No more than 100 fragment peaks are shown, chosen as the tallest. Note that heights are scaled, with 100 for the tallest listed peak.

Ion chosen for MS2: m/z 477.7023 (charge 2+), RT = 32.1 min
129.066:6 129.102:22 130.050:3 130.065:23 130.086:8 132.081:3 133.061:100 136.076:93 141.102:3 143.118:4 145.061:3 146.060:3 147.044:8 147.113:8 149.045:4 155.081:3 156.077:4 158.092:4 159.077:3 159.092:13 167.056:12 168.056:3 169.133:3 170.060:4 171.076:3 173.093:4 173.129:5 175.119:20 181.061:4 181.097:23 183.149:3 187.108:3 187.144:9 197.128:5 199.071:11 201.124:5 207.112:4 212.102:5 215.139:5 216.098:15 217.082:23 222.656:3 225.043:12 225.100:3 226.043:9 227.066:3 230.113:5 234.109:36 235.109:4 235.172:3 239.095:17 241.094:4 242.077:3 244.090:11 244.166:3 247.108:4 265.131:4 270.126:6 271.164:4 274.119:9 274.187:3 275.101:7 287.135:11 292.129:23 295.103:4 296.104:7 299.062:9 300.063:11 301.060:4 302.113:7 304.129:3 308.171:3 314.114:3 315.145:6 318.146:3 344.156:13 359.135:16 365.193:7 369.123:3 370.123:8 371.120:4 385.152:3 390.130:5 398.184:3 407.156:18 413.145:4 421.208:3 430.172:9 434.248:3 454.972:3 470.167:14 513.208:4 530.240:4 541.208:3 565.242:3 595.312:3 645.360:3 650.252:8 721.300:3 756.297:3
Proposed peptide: YQDWGATN, probability 95%
Modified residues: none | Formula: C42H55N11O15 | Error: +2.2 ppm | Backbone bonds with an ion: 5 of 7 | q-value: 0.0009 | Protein: Gamma-crystallin D (CRYGD, P07320) | Position in protein: 154-161 | Organism: Homo sapiens | Observed mass: 953.390 Da
Labelled peaks:
internal GA: 129.066
y1: 133.061
immonium Y: 136.076
internal AT-H2O: 155.081
immonium W: 159.092
internal AT: 173.093
internal GAT-H2O: 212.102
y2-H2O: 216.098
y2-NH3: 217.082
internal GAT: 230.113
y2: 234.109
b2-H2O: 274.119
b2-NH3: 275.101
y3-H2O: 287.135
b2: 292.129
internal DW: 302.113
internal WGA: 315.145
y4-H2O: 344.156
internal DWG: 359.135
b3-NH3: 390.130
b3: 407.156
internal QDW: 430.172
y5-H2O: 530.240
b5: 650.252
b6: 721.300

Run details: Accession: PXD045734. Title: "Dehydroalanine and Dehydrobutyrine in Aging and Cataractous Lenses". Species of origin: Homo sapiens. The sample: material: lens fiber cells; extract: urea-insoluble fraction; lens region: inner nucleus. Proteolysis: trypsin. The measurements used Q Exactive as the mass spectrometer and HCD for fragmentation.